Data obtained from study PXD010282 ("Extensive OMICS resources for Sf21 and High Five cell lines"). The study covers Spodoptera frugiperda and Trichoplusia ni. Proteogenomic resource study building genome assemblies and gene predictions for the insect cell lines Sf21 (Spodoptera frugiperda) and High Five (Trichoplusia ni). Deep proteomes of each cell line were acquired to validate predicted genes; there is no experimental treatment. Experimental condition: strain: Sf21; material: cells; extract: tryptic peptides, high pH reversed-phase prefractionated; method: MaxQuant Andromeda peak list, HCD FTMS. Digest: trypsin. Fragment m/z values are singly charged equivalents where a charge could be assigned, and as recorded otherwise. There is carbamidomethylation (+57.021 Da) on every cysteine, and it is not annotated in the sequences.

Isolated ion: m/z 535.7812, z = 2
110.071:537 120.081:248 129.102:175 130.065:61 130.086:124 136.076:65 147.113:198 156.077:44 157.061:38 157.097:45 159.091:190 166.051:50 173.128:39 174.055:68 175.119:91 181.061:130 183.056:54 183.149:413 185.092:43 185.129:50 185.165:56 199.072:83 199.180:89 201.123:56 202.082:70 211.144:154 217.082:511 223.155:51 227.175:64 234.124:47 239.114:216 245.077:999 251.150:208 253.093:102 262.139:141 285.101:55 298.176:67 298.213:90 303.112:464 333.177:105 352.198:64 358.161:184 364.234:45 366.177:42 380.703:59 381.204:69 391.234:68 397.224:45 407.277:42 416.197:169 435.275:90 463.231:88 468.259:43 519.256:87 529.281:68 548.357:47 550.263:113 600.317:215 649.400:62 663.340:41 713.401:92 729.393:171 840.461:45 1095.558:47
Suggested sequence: DELLAILHM(ox)
Certainty: 0.98
Modifications: oxidation on M9 | Formula: C47H79N11O15S | Theoretical neutral mass: 1069.5478 Da | Precursor error: +0.1 ppm | Share of listed intensity explained: 46% | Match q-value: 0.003 | Precursor neutral mass: 1069.548 Da | Termini: one end was not made by the enzyme
Labelled peaks: 245.08 (b2), 110.07 (imm. H), 217.08 (a2), 303.11 (y2), 239.11 (y2-CH4SO), 600.32 (y5), 358.16 (b3), 416.20 (y3), 713.40 (y6), 298.21 (int(LLA)), 529.28 (y4), 352.20 (y3-CH4SO), 649.40 (y6-CH4SO), 285.10 (y2-H2O), 166.05 (y1), 364.23 (int(ILH))